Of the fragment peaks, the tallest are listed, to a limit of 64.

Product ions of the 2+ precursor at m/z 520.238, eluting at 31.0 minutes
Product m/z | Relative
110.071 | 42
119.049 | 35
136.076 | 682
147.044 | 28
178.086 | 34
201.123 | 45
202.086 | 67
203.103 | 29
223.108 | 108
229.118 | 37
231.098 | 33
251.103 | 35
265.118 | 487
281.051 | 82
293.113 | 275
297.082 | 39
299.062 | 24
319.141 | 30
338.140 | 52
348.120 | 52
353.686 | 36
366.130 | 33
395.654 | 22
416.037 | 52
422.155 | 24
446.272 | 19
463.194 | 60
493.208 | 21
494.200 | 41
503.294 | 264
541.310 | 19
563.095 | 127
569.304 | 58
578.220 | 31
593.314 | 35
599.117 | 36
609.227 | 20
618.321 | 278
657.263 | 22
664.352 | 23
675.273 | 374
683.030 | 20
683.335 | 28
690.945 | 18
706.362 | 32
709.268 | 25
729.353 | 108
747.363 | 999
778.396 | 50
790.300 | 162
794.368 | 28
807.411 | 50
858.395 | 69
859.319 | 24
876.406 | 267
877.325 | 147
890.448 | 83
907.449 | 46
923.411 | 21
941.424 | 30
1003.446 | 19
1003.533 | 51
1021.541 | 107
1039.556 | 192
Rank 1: YEEDGARSI
P(correct): 0.75
Alternatives: YEEDGSRAI (0.10)
Peak assignments under the best match:
y7	747.363
Y immonium	136.076
a2	265.118
y6	618.321
b2	293.113
y8	876.406
y5	503.294
y7-18	729.353
y8-18	858.395
y2-18	201.123
b3	422.155
y4	446.272
Likely co-fragmented peptide: YSDPDSGHY, 2+, precursor 520.70. Ions: b2 251.103, y2 319.141, b3 366.130, y4 463.194, y5 578.220, y6 675.273, y7 790.300, b8 859.319

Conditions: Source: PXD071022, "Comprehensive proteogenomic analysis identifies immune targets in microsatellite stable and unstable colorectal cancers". Biological source: Homo sapiens. Experimental condition: material: primary tumor tissue (large intestine); clinical group: mucinous adenocarcinoma; extract: HLA class I peptides (W6/32 immunoprecipitation). No protease was used to prepare these peptides. Acquired on Orbitrap Ascend.